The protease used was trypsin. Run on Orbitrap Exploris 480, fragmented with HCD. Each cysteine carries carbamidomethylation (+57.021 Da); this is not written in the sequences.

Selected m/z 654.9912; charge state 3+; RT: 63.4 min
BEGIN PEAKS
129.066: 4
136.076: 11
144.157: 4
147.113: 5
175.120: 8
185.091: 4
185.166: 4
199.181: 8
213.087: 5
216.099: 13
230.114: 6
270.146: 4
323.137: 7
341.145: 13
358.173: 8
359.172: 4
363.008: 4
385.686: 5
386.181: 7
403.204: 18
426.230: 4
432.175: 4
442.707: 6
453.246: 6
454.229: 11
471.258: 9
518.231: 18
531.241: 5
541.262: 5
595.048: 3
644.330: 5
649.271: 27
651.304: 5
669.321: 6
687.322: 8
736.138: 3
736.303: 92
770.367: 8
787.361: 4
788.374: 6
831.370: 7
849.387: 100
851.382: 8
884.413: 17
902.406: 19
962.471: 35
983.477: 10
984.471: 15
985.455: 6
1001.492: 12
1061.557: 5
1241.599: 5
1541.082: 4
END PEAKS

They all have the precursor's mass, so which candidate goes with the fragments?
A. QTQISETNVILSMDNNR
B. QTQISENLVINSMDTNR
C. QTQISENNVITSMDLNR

Option A: QTQISETNVILSMDNNR. Match counts for b and y ions: 15 for A, 5 for B and 5 for C.

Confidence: 99%
Peak labels:
175.120 y1
213.087 b2-NH3
216.099 TN internal
230.114 b2
341.145 b3-NH3
358.173 b3
386.181 y3-NH3
403.204 y3
432.175 SETN internal
453.246 b4-H2O
454.229 b4-NH3
471.258 b4
518.231 y4
541.262 b5-NH3
649.271 y5
669.321 b6-H2O
687.322 b6
736.303 y6
770.367 b7-H2O
788.374 b7
831.370 y7-H2O
849.387 y7
884.413 b8-H2O
902.406 b8
962.471 y8
983.477 b9-H2O
984.471 b9-NH3
1001.492 b9
1061.557 y9